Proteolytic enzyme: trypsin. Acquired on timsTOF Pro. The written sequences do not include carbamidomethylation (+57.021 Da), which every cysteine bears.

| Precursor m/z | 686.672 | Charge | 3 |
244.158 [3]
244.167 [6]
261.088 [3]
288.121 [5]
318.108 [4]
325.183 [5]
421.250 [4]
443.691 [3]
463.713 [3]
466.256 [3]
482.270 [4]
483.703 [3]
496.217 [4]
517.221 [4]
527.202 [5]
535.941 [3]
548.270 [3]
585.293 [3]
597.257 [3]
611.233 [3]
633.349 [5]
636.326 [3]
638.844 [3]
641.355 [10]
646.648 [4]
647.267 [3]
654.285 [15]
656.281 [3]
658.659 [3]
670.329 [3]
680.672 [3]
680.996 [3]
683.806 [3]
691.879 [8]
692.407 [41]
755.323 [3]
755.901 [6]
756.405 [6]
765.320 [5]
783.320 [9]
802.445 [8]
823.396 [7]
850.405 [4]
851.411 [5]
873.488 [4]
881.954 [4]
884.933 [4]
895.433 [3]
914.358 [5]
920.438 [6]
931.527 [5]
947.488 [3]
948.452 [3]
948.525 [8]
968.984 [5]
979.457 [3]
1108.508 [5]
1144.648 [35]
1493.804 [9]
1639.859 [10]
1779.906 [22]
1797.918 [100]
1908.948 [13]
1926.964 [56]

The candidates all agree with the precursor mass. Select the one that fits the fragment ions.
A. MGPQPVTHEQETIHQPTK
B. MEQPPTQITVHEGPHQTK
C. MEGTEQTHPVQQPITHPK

Select C (MEGTEQTHPVQQPITHPK). Matching b and y ions: 1 for A, 3 for B and 15 for C.

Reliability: 99%
Fragment annotation: 244.167 (y2), 261.088 (b2), 318.108 (b3), 325.183 (PVQ internal), 466.256 (y8-17^2), 482.270 (y4), 496.217 (EQTH internal), 641.355 (y11^2), 680.672 (parent-18^3), 680.996 (parent-17^3), 683.806 (b12^2), 691.879 (y12^2), 692.407 (y6), 755.901 (y13^2), 756.405 (y13^2 13C), 802.445 (y7-18), 914.358 (b8), 948.525 (y8), 1144.648 (y10), 1639.859 (y14), 1779.906 (y16-18), 1797.918 (y16), 1908.948 (y17-18), 1926.964 (y17)